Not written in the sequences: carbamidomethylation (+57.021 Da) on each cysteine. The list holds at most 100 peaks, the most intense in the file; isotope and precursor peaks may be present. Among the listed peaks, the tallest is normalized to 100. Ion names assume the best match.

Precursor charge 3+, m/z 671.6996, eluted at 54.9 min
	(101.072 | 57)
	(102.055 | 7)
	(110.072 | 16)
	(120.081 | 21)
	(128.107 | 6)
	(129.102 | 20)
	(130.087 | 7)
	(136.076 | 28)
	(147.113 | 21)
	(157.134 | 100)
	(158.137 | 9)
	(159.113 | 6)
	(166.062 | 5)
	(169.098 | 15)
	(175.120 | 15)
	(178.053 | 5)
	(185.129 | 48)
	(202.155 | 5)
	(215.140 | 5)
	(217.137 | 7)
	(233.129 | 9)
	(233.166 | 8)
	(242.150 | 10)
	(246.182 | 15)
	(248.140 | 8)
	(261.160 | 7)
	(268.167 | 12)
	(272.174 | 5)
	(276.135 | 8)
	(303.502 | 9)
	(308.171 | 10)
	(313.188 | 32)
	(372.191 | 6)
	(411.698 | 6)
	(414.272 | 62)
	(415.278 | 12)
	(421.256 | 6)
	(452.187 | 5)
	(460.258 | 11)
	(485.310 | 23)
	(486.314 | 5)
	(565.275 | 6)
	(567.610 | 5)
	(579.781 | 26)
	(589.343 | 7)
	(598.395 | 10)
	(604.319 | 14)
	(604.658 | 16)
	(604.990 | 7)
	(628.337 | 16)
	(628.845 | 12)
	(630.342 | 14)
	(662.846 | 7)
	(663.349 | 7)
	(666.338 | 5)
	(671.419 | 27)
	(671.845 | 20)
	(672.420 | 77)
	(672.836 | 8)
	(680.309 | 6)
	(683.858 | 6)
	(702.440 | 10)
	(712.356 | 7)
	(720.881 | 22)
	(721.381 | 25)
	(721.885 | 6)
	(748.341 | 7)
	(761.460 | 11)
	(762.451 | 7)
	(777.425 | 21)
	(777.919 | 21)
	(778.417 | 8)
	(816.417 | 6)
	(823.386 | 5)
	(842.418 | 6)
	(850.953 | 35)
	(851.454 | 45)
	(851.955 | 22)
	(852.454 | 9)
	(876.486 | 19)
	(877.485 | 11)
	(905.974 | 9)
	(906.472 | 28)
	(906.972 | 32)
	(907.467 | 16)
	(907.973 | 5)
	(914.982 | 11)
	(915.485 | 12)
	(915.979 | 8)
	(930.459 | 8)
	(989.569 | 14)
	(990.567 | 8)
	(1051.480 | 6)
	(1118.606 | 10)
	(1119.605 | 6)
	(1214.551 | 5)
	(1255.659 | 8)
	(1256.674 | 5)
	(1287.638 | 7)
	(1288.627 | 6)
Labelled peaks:
mz,ion
147.113,y1
246.182,y2
159.113,y3²⁺
414.272,y4
485.310,y5
598.395,y6
761.460,y7
876.486,y8
989.569,y9
1118.606,y10
1255.659,y11
628.337,y11²⁺
720.881,y13²⁺
777.425,y14²⁺
850.953,y15²⁺
914.982,y16²⁺
185.129,b2
313.188,b3
460.258,b4
129.102,y1-H2O
130.087,y1-NH3
683.858,y12-NH3²⁺
905.974,y16-H2O²⁺
906.472,y16-NH3²⁺
157.134,a2
169.098,int(AP)
233.166,int(FI-CO)
242.150,int(LQ)
248.140,int(QF-CO)
261.160,int(FI)
268.167,int(PAV)
276.135,int(QF)
452.187,int(GQHE)
101.072,immonium Q
102.055,immonium E
110.072,immonium H
120.081,immonium F
136.076,immonium Y
158.137,a2 iso1
415.278,y4 iso1
486.314,y5 iso1
721.381,y13²⁺ iso1
721.885,y13²⁺ iso2
851.454,y15²⁺ iso1
851.955,y15²⁺ iso2
852.454,y15²⁺ iso3
877.485,y8 iso1
906.972,y16-NH3²⁺ iso1
907.467,y16-NH3²⁺ iso2
907.973,y16-NH3²⁺ iso3
915.485,y16²⁺ iso1
915.979,y16²⁺ iso2
990.567,y9 iso1
1119.605,y10 iso1
Top hit: ALQFIGQHEIDYLAPAVK
Estimated probability: 99%
PTMs: none
Molecular formula: C94H145N23O26
Backbone bonds with an ion: 15 of 17

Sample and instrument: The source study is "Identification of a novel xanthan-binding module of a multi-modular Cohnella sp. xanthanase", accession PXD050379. Organism: Cohnella sp. Experimental condition: strain: 56 VKM B-36720; genome: JAZDQE000000000; material: culture supernatant (secretome); extract: in-gel tryptic digest. The sample was digested using trypsin. Recorded with HCD fragmentation (instrument: Q Exactive HF).